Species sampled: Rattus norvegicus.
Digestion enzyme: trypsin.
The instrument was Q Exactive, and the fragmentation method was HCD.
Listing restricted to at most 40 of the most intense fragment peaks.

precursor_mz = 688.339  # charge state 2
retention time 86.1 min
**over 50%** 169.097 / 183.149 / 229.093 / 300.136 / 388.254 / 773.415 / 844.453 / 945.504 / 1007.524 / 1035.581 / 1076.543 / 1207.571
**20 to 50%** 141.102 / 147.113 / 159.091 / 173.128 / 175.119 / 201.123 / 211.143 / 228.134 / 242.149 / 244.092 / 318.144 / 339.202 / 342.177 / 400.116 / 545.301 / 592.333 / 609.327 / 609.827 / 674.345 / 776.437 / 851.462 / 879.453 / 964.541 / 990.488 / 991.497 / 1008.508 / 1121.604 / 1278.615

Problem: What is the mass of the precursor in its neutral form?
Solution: 1374.663 Da; that is (m/z − 1.00728) times 2.

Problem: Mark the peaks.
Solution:
ion	m/z
b2	169.097
y9	945.504
y8	844.453
b3	300.136
y11	1207.571
y10	1076.543
y7	773.415
a2	141.102
y12	1278.615
y6	674.345
y5	545.301
y1	175.119

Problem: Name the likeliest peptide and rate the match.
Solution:
1. PAMMTAVEALEGR [secure]

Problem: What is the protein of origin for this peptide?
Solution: Endoribonuclease Dicer (Dicer1, A6JER2), residues 1262 to 1274.

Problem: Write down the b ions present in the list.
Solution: b2 and b3.

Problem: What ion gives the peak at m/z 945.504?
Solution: m/z 945.504 = y9; the last 9 residues (TAVEALEGR), charge 1+.

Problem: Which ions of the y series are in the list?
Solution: y1, y5, y6, y7, y8, y9, y10, y11 and y12.